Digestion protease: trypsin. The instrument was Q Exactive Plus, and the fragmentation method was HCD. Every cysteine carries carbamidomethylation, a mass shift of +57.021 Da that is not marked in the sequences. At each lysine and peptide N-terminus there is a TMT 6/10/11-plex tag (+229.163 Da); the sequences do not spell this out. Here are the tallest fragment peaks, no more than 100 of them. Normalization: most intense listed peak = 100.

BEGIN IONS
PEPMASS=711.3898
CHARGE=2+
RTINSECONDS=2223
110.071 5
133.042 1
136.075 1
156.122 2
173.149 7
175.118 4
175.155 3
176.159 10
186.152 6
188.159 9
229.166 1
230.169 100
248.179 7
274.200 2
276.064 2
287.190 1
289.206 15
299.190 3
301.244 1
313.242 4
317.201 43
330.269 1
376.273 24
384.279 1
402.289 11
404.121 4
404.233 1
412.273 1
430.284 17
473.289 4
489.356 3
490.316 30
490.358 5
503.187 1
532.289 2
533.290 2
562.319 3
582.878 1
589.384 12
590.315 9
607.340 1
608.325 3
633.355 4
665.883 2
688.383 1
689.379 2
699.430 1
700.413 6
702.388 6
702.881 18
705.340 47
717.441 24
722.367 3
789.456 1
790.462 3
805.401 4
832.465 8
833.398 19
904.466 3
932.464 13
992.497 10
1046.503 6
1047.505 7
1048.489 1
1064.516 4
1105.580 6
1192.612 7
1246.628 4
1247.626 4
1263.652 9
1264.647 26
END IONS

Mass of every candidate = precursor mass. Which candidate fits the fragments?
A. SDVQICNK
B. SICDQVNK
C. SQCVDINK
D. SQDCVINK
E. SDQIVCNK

Answer B: SICDQVNK.

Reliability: 99%
Ion assignments: 376.273 is y1, 490.316 is y2, 589.384 is y3, 717.441 is y4, 832.465 is y5, 992.497 is y6, 1105.580 is y7, 317.201 is b1, 430.284 is b2, 590.315 is b3, 705.340 is b4, 833.398 is b5, 932.464 is b6, 1046.503 is b7, 473.289 is y2-17, 699.430 is y4-18, 700.413 is y4-17, 412.273 is b2-18, 289.206 is a1, 402.289 is a2, 562.319 is a3, 805.401 is a5, 904.466 is a6, 702.388 is prec-18^2, 702.881 is prec-17^2, 276.064 is int CD, 404.121 is int CDQ, 503.187 is int CDQV, 133.042 is C(cam) immonium, 230.169 is intact tag, 1047.505 is b7+i